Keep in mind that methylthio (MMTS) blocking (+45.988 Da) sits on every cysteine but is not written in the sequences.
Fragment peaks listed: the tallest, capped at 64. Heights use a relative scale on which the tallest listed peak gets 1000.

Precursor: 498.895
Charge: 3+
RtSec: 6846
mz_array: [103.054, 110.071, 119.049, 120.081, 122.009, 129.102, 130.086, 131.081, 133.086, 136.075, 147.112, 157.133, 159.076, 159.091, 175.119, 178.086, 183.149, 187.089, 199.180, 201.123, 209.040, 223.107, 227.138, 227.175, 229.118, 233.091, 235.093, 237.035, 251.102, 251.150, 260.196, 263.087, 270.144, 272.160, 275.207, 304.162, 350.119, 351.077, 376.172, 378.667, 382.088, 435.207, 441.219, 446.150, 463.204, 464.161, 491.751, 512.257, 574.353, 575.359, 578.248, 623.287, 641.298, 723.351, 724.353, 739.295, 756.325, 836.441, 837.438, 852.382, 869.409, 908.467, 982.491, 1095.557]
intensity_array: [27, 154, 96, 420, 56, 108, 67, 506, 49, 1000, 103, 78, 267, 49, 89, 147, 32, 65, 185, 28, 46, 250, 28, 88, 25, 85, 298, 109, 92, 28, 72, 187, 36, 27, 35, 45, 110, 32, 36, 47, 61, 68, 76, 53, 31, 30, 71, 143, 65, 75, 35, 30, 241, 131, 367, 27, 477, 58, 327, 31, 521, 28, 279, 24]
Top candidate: YSCIILDEAHER (prob. 99%)
PTMs: only the fixed ones
Monoisotopic mass: 1493.6643 Da
Share of listed intensity explained: 58%
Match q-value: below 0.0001
From protein: Pre-mRNA-splicing factor ATP-dependent RNA helicase PRP43 (PRP43, P53131)
Location: 209-220
Organism: Saccharomyces cerevisiae
Order not fixed by the main ion series: Y1-S2, C3-I4
Explained peaks: 110.071: H immonium, 136.075: Y immonium, 175.119: y1, 199.180: internal II-28, 201.123: internal LD-28, 209.040: internal SC-28, 223.107: a2, 227.175: internal II, 229.118: internal LD, 233.091: b2-18, 235.093: internal CI-28, 237.035: internal SC, 251.102: b2, 263.087: internal CI, 304.162: y2, 350.119: internal SCI, 376.172: internal CII, 378.667: y6^2+, 382.088: b3-18, 435.207: y7^2+, 441.219: y3, 463.204: internal SCII, 491.751: y8^2+, 512.257: y4, 623.287: y5-18, 641.298: y5, 739.295: y6-17, 756.325: y6, 852.382: y7-17, 869.409: y7, 982.491: y8
Probable second peptide in the scan: SALCNSLLK, charge 2, m/z 497.76; its peaks: 147.112: y1, 159.076: b2, 260.196: y2, 272.160: b3, 574.353: y5, 723.351: y6, 836.441: y7

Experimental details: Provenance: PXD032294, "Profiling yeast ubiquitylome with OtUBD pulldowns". This one is from Saccharomyces cerevisiae. Experimental condition: material: whole cell lysate, affinity pulldown eluate; medium: YPD; time: mid-exponential phase. The enzyme used for digestion was trypsin. Instrument = Q Exactive.